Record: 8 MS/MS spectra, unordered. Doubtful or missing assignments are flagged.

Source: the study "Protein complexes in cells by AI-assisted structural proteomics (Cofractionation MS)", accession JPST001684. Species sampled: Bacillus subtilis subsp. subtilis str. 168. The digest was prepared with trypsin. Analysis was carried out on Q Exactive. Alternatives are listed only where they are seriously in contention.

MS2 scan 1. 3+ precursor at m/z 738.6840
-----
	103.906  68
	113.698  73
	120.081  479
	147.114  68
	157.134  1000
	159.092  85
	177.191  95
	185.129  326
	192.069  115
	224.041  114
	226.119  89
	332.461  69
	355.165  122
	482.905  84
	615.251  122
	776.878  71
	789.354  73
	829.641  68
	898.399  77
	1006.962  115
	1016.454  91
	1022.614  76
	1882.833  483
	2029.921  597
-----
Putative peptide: AIFSNEVSVEDLPSLWNQK with a calcium ion in place of two protons (+37.947 Da); the site is not settled [doubtful, 30%]
Peaks accounted for:
- 120.081: imm. F
- 147.114: y1
- 157.134: a2
- 159.092: imm. W
- 185.129: b2
- 776.878: y13++
- 898.399: y15++
- 1006.962: y17-NH3++
- 1882.833: y16
- 2029.921: y17

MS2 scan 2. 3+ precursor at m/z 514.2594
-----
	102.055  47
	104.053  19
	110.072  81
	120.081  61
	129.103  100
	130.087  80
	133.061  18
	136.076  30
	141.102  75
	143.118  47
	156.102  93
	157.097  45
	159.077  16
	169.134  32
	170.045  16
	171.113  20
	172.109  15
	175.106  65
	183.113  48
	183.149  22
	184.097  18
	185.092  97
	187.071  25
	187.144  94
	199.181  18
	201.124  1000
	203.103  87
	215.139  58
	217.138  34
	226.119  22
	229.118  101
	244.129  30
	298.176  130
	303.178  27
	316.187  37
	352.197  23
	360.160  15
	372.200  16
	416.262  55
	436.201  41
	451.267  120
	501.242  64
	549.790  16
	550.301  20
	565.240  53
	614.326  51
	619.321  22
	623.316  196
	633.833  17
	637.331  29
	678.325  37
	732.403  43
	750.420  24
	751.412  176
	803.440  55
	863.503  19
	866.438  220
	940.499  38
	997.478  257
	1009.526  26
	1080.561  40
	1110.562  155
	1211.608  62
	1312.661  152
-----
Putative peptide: DITTLMDKGDVYR[Methyl] [fairly confident, 90%]
Peaks accounted for:
- 104.053: imm. M
- 136.076: imm. Y
- 172.109: y1-NH3
- 175.106: internal TT-CO
- 185.092: internal TT-H2O
- 187.144: internal IT-CO
- 201.124: a2
- 203.103: internal TT
- 215.139: internal IT
- 229.118: b2
- 244.129: internal DK
- 298.176: internal ITT-H2O
- 316.187: internal ITT
- 352.197: y2
- 360.160: internal LMD
- 451.267: y3
- 623.316: y5
- 751.412: y6
- 866.438: y7
- 997.478: y8
- 1110.562: y9
- 1211.608: y10
- 1312.661: y11

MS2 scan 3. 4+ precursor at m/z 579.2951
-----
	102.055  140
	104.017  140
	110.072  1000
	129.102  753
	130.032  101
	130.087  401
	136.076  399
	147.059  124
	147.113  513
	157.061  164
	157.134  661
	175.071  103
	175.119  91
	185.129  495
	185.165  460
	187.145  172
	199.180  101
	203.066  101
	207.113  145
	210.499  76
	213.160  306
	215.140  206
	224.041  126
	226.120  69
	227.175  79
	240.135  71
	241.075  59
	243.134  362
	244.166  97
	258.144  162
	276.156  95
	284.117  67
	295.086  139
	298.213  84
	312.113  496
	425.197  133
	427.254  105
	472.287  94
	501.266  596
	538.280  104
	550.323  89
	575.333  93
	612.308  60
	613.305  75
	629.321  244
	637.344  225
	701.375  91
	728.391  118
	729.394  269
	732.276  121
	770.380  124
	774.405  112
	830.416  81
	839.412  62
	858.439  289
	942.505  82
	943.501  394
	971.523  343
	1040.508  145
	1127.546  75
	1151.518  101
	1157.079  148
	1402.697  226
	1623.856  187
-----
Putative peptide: C[+71.0371]HLLVHHEAVDRWEQLEK with an M+1 precursor [fairly confident, 90%]
Peaks accounted for:
- 102.055: imm. E
- 110.072: imm. H
- 129.102: y1-H2O
- 130.087: y1-NH3
- 147.059: a1
- 147.113: y1
- 258.144: y2-H2O
- 276.156: y2
- 284.117: a2
- 312.113: b2
- 425.197: b3
- 501.266: y16++++
- 538.280: b4
- 637.344: b5
- 770.380: y12++
- 774.405: b6
- 1040.508: b8
- 1157.079: p++
- 1402.697: y11

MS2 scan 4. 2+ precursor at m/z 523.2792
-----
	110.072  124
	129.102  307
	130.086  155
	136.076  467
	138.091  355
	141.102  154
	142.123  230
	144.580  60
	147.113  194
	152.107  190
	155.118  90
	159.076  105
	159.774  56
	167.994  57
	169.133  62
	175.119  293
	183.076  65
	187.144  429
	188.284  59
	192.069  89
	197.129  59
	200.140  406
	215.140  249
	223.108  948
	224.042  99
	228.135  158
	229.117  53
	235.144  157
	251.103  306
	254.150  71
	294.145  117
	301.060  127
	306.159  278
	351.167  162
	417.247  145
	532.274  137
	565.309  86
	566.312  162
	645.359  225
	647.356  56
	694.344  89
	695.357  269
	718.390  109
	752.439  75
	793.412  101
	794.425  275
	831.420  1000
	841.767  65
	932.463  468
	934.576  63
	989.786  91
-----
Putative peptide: LTGELDVE[Methyl]R [fairly confident, 85%]
Peaks accounted for:
- 175.119: y1
- 187.144: a2
- 197.129: b2-H2O
- 215.140: b2
- 254.150: b3-H2O
- 417.247: y3
- 532.274: y4
- 645.359: y5
- 831.420: y7
- 932.463: y8

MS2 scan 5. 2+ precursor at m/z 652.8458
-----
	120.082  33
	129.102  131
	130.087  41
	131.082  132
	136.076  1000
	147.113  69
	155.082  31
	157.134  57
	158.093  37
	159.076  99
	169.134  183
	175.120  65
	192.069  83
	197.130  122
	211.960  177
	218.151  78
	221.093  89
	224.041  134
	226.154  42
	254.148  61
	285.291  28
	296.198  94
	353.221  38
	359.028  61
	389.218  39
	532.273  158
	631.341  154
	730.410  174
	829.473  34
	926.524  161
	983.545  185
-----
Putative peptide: SAYGPVVVAQN[Deamidated]AK [leaning, 70%] or SAYGPVVVAQ[Deamidated]NAK [doubtful, 25%]
The doubt is over which residue is modified.
Peaks accounted for, taking the likeliest candidate:
- 129.102: y1-H2O
- 130.087: y1-NH3
- 131.082: a2
- 136.076: imm. Y
- 147.113: y1
- 155.082: internal GP
- 159.076: b2
- 169.134: internal PV-CO
- 197.130: internal PV
- 218.151: y2
- 221.093: internal YG
- 254.148: internal GPV
- 296.198: internal PVV
- 353.221: internal GPVV
- 532.273: y5
- 631.341: y6
- 730.410: y7
- 829.473: y8
- 926.524: y9
- 983.545: y10

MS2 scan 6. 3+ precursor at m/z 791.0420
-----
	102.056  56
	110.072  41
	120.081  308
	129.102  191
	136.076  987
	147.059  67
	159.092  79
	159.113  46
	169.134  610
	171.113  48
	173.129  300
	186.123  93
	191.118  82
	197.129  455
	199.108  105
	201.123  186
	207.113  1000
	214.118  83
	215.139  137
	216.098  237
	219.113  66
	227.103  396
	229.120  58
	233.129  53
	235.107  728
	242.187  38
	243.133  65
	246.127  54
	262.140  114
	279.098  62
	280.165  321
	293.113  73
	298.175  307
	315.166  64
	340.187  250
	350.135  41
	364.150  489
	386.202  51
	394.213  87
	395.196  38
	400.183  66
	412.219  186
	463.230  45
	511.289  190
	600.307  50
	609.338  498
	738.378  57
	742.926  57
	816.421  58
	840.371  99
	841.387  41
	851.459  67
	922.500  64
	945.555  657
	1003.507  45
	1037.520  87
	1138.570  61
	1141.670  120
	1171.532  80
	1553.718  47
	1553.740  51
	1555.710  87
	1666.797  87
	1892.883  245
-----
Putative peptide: no confident match

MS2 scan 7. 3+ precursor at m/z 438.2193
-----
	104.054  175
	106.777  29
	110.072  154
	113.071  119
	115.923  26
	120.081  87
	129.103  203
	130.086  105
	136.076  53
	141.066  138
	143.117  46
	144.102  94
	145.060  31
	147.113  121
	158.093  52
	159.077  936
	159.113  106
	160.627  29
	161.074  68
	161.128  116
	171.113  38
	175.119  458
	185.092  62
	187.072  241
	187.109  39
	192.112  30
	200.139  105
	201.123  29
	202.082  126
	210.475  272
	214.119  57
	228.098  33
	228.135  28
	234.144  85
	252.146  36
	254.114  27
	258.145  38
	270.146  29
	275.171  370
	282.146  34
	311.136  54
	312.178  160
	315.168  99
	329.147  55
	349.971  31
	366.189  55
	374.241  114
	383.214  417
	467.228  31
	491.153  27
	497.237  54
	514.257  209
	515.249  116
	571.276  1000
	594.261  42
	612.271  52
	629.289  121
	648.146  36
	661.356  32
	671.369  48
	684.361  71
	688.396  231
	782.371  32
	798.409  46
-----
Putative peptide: SGTT[Dehydrated]SVNIGMAHR [tentative, 50%] or SGT[Dehydrated]TSVNIGMAHR [doubtful, 35%]
The doubt is over which residue is modified.
Peaks accounted for, taking the likeliest candidate:
- 104.054: imm. M
- 110.072: imm. H
- 141.066: internal GT-H2O
- 143.117: internal IG-CO
- 145.060: b2
- 158.093: y1-NH3
- 159.077: internal GT
- 159.113: internal SV-CO
- 171.113: internal IG
- 175.119: y1
- 185.092: internal TT[Dehydrated]
- 187.109: internal SV
- 192.112: y3++
- 200.139: internal NI-CO
- 214.119: internal VN
- 228.098: b3-H2O
- 228.135: internal NI
- 270.146: internal T[Dehydrated]SV
- 311.136: b4-H2O
- 312.178: y2
- 329.147: b4
- 366.189: y3-NH3
- 383.214: y3
- 497.237: b6-H2O
- 514.257: y4
- 515.249: b6
- 571.276: y5
- 612.271: b7-NH3
- 629.289: b7
- 684.361: y6
- 782.371: b9-NH3
- 798.409: y7

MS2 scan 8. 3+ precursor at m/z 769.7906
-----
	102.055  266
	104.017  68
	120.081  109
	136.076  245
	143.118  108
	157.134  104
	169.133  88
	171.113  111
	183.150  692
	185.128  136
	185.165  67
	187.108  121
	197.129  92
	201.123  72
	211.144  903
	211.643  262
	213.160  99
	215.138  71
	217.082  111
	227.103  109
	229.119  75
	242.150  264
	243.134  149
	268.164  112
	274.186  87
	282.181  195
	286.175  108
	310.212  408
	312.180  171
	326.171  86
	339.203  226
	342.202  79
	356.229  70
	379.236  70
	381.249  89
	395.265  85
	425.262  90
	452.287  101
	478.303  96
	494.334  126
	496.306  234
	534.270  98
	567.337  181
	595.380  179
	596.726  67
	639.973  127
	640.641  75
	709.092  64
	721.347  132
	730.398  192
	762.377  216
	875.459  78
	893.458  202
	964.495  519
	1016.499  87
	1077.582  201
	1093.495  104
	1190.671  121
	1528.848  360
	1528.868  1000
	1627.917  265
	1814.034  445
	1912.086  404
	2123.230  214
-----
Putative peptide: LAPLVSVVPLQLIAYYAALHR [confident, 99%]
Peaks accounted for:
- 136.076: imm. Y
- 157.134: a2
- 185.128: b2
- 268.164: internal VSV-H2O
- 282.181: b3
- 286.175: internal VSV
- 310.212: internal PLV
- 312.180: y2
- 339.203: internal PLQ
- 381.249: internal APLV
- 395.265: b4
- 425.262: y3
- 452.287: internal PLQL
- 494.334: b5
- 496.306: y4
- 567.337: y5
- 595.380: internal PLVSVV
- 730.398: y6
- 893.458: y7
- 964.495: y8
- 1077.582: y9
- 1190.671: y10
- 1528.868: y13
- 1627.917: y14
- 1814.034: y16
- 2123.230: y19